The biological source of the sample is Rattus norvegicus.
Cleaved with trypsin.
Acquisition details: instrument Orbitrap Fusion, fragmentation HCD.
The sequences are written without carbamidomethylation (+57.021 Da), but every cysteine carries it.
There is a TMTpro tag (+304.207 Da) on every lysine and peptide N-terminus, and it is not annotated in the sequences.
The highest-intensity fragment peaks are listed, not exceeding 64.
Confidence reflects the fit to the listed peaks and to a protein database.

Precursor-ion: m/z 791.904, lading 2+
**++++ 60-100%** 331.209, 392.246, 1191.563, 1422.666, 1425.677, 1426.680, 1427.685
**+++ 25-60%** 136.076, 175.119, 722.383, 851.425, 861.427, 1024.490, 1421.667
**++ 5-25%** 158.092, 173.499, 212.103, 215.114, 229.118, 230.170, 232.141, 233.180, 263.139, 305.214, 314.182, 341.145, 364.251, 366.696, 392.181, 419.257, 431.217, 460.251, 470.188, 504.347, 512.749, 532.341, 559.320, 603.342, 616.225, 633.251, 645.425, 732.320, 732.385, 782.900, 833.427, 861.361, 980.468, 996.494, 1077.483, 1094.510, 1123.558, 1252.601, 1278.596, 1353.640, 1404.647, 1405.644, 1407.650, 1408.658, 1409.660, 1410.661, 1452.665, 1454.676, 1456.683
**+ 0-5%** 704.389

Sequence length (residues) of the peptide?
11 residues long.

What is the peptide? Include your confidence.
SPNEEYVEVGR
Conf.: 99%

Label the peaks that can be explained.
{"immonium Y": 136.076, "y1-NH3": 158.092, "y1": 175.119, "internal-PN": 212.103, "y2-NH3": 215.114, "internal-VE": 229.118, "y2": 232.141, "internal-YV": 263.139, "whole tag": 305.214, "y3-NH3": 314.182, "y3": 331.209, "internal-PNE": 341.145, "a1": 364.251, "internal-EYV": 392.181, "b1": 392.246, "y4": 460.251, "internal-PNEE": 470.188, "y5": 559.320, "b3": 603.342, "internal-PNEEY": 633.251, "a4": 704.389, "y6": 722.383, "internal-PNEEYV": 732.320, "b4": 732.385, "p-H2O^2+": 782.900, "a5": 833.427, "y7": 851.425, "b5": 861.427, "y8": 980.468, "a6": 996.494, "b6": 1024.490, "y9-NH3": 1077.483, "y9": 1094.510, "b7": 1123.558, "y10": 1191.563, "b8": 1252.601}

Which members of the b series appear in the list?
b1, b3, b4, b5, b6, b7 and b8.

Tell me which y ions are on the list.
y1, y2, y3, y4, y5, y6, y7, y8, y9 and y10.

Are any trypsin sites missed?
No.

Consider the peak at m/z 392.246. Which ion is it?
m/z: 392.246 | Ion: b1 | Description: the first residue (S), charge 1+